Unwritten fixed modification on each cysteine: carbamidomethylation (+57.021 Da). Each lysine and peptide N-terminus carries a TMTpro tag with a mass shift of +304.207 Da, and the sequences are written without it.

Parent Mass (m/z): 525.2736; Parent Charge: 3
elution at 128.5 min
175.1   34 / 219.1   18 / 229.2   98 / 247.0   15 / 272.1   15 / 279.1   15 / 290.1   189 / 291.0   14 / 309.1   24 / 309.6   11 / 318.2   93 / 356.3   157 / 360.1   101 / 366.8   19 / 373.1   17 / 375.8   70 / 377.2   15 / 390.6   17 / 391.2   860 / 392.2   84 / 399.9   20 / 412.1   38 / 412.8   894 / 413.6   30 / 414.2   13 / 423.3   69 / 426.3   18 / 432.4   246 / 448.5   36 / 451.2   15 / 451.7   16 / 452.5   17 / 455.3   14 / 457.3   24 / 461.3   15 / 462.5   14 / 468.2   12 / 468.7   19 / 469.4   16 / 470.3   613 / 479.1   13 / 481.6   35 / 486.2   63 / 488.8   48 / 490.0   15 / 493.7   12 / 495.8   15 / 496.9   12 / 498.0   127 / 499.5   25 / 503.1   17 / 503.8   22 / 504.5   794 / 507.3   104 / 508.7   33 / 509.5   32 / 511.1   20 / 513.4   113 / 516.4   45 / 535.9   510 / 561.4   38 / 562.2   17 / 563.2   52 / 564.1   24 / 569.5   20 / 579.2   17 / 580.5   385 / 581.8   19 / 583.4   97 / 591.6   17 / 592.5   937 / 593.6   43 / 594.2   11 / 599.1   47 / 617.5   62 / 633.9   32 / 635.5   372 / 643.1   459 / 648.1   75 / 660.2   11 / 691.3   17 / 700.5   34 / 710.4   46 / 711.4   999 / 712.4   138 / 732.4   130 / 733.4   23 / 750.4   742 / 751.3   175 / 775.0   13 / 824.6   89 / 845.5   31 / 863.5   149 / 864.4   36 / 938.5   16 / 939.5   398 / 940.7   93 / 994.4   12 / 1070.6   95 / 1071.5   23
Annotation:
mz,ion
175.1,y1 +R
290.1,y2 +D
391.2,y3 +T
504.5,y4 +L
635.5,y5 +M
318.2,y5²⁺
750.4,y6 +D
375.8,y6²⁺
863.5,y7 +L
432.4,y7²⁺
498.0,y8²⁺ +M
580.5,b3 +FGA
711.4,b4 +M
356.3,b4²⁺
824.6,b5 +L
412.8,b5²⁺
939.5,b6 +D
470.3,b6²⁺
1070.6,b7 +M
535.9,b7²⁺
592.5,b8²⁺ +L
643.1,b9²⁺ +T
700.5,b10²⁺ +D
486.2,y4-H2O
732.4,y6-H2O
845.5,y7-H2O
488.8,y8-H2O²⁺
583.4,b8-H2O²⁺
633.9,b9-H2O²⁺
392.2,y3+i
712.4,b4+i
733.4,y6-H2O+i
751.3,y6+i
864.4,y7+i
940.7,b6+i
1071.5,b7+i
Sequence: FGAMLDMLTDR
How sure: confident
PTMs: only the fixed ones; Elemental formula: C62[13C]7H113N15[15N]2O20S2; Backbone bonds with an ion: 8 of 10; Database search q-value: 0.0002; Organism: Mus musculus; Precursor neutral mass: 1572.799 Da; Order taken from the database: F1-A3

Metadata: Material from Mus musculus was analysed. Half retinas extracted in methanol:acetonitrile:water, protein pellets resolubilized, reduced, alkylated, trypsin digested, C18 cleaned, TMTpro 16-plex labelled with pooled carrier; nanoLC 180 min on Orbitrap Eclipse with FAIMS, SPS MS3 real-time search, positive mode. Conditions of this sample: material: retina; mixed conditions: nine mouse strains at 4, 12 and 18 months, both sexes, plus pooled carrier channel. Cleaved with trypsin. Measured on Orbitrap Eclipse (CID). Fragments were measured at unit resolution, so match them within 0.5 m/z.